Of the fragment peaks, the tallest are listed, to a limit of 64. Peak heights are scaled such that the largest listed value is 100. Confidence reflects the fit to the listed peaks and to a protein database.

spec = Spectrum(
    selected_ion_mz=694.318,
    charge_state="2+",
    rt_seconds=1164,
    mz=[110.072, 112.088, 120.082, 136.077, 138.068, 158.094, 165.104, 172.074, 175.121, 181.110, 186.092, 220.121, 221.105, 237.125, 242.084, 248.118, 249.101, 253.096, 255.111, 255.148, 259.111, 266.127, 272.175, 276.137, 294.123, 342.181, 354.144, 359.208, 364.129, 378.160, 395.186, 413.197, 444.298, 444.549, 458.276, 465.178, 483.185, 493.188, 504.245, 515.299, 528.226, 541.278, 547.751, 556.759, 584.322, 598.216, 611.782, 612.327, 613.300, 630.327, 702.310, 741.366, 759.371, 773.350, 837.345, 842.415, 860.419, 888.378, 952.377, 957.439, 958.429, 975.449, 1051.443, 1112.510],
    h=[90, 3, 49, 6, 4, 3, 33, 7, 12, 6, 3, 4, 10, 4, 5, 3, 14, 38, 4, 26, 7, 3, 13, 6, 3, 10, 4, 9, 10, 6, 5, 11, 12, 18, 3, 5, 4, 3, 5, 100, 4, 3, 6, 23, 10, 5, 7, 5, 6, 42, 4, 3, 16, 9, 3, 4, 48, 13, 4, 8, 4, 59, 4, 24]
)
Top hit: FQHDTEN[Deamidated]GVSPR
Conf.: 99%
Modified residues: deamidation on N7; Formula: C58H86N18O22; Intensity explained: 74%; Bonds covered: 10 of 11; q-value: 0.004; Measured neutral mass: 1386.621 Da
Ions assigned:
175.121 y1
272.175 y2
359.208 y3
458.276 y4
515.299 y5
630.327 y6
759.371 y7
860.419 y8
975.449 y9
1112.510 y10
556.759 y10^2+
276.137 b2
413.197 b3
528.226 b4
158.094 y1-NH3
255.148 y2-NH3
342.181 y3-NH3
613.300 y6-NH3
741.366 y7-H2O
842.415 y8-H2O
957.439 y9-H2O
958.429 y9-NH3
547.751 y10-H2O^2+
611.782 y11-H2O^2+
259.111 b2-NH3
395.186 b3-H2O
253.096 int. HD
266.127 int. QH
354.144 int. HDT
483.185 int. HDTE
110.072 Imm-H
112.088 Imm-R-NH3
120.082 Imm-F

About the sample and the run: Sampled organism(s): Haloferax volcanii. Recorded for this sample: material: cytoplasmic extract, nickel affinity eluate; extract: His6-tag co-affinity isolation, tryptic digest. Digested with trypsin. These are HCD spectra acquired on LTQ Orbitrap Velos.